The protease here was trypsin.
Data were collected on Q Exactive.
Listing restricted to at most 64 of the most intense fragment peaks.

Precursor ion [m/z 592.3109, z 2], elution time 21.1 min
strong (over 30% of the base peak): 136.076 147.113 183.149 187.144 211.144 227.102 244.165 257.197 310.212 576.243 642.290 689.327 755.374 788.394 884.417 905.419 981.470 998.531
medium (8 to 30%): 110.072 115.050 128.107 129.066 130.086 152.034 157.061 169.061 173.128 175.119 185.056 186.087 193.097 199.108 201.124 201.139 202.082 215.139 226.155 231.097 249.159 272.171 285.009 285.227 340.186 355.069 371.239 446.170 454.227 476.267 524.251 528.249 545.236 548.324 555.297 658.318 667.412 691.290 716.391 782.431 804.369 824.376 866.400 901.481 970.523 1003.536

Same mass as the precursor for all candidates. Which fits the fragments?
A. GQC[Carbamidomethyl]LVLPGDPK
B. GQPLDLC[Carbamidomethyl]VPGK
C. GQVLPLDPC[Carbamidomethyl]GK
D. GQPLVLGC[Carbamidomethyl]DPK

D. Matches among the b and y ions: 4 for A, 5 for B, 5 for C and 8 for D.

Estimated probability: 0.99
Identified fragments:
- y1, 147.113
- y2, 244.165
- y5, 576.243
- y6, 689.327
- y7, 788.394
- y8, 901.481
- y9, 998.531
- b2, 186.087
- y1-NH3, 130.086
- y2-H2O, 226.155
- b2-NH3, 169.061
- internal PLV, 310.212
- internal LGC[Carbamidomethyl]D, 446.170
Probable second peptide in the scan: SNPEINSYMK/2 at m/z 591.78, with b2 202.082, y4 528.249, y5 642.290, y6 755.374, y7 884.417, y8 981.470